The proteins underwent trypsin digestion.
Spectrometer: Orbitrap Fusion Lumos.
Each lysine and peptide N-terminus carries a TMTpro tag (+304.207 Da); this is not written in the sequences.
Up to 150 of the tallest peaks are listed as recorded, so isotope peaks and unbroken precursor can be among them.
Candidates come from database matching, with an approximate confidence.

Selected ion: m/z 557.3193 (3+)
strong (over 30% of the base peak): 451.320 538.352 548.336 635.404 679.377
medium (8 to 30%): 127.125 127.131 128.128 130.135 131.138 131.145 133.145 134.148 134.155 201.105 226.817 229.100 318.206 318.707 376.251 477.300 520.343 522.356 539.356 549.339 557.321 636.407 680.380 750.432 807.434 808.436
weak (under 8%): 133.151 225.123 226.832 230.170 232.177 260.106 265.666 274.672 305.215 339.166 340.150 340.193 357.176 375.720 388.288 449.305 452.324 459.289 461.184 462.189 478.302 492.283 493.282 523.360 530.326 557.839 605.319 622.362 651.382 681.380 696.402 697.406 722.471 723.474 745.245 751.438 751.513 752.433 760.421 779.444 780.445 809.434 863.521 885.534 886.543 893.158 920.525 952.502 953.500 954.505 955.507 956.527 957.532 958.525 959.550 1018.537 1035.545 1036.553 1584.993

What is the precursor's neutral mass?
Result 1668.936 Da; calc: (m/z − 1.00728) × 3.

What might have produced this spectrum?
1) ATAMQIDPSK (0.99)

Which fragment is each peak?
127.13 is tag reporter | 127.13 is tag reporter | 128.13 is tag reporter | 130.14 is tag reporter | 131.14 is tag reporter | 131.15 is tag reporter | 133.15 is tag reporter | 133.15 is tag reporter | 134.15 is tag reporter | 134.16 is tag reporter | 260.11 is internal MQ | 305.22 is tag ion | 318.21 is y3++ | 318.71 is y3++ 13C | 357.18 is internal QID | 375.72 is y4++ | 376.25 is b1 | 449.31 is a2 | 451.32 is y1 | 452.32 is y1 13C | 459.29 is b2-H2O | 477.30 is b2 | 478.30 is b2 13C | 520.34 is a3 | 530.33 is b3-H2O | 538.35 is y2 | 539.36 is y2 13C | 548.34 is b3 | 549.34 is b3 13C | 557.32 is precursor+++ | 635.40 is y3 | 636.41 is y3 13C | 651.38 is a4 | 679.38 is b4 | 680.38 is b4 13C | 681.38 is b4 13C2 | 750.43 is y4 | 751.44 is y4 13C | 779.44 is a5 | 780.45 is a5 13C | 807.43 is b5 | 808.44 is b5 13C | 809.43 is b5 13C2 | 863.52 is y5 | 920.53 is b6 | 1035.55 is b7 | 1036.55 is b7 13C

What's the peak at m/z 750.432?
At m/z 750.432 the ion is y4, which denotes the last 4 residues (DPSK), charge 1+.

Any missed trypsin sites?
Count: 0.

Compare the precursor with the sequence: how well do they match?
The calculated m/z comes out at 557.3195, for an error of -0.3 ppm.

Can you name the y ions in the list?
y1, y2, y3, y4 and y5.